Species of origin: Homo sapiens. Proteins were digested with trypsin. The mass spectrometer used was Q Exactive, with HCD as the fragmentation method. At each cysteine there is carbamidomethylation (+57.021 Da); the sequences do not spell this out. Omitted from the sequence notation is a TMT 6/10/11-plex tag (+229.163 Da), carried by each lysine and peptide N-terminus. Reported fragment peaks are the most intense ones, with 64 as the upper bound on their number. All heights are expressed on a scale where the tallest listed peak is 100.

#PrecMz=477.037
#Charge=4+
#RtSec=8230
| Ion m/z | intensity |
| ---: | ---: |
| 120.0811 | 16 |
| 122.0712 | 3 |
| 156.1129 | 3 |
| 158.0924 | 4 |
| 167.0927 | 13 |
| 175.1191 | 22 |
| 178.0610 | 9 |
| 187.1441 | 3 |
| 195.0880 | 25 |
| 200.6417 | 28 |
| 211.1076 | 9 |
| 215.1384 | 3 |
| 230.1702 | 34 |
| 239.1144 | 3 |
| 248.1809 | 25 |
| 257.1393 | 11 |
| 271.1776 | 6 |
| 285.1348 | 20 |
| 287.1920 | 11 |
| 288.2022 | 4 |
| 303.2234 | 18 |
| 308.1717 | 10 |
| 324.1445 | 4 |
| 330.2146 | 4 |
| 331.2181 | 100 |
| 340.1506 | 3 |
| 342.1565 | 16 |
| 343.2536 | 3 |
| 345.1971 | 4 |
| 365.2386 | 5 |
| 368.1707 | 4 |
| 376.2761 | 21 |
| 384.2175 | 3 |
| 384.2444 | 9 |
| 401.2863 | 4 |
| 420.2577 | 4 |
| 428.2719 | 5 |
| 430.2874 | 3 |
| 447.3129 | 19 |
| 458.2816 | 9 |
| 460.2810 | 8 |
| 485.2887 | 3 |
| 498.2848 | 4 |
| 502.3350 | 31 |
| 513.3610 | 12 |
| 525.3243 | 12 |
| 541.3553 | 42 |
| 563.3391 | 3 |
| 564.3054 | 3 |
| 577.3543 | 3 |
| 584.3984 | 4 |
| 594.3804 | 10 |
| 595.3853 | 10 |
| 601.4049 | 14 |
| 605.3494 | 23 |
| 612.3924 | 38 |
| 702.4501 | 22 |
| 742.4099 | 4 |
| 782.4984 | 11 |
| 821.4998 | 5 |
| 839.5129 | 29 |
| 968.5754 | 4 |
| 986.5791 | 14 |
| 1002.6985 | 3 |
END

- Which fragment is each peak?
  175.12 (y1 +R), 288.20 (y2 +L), 401.29 (y3 +L), 502.34 (y4 +T), 601.40 (y5 +V), 702.45 (y6 +T), 839.51 (y7 +H), 420.26 (y7^2+), 986.58 (y8 +F), 331.22 (b1 +T), 428.27 (b2 +P), 541.36 (b3 +L), 612.39 (b4 +A), 782.50 (b6 +LG), 460.28 (b7^2+ +H), 158.09 (y1-17), 271.18 (y2-17), 821.50 (y7-18), 968.58 (y8-18), 594.38 (b4-18), 303.22 (a1), 513.36 (a3), 584.40 (a4), 167.09 (internal GH-28), 187.14 (internal TL-28), 195.09 (internal GH), 215.14 (internal TL), 239.11 (internal HT), 257.14 (internal HF-28), 285.13 (internal HF), 308.17 (internal LGH), 342.16 (internal GHF), 120.08 (imm F), 230.17 (cleaved tag)

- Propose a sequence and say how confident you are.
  {"TPLALGHFHTVTLLR": "99%"}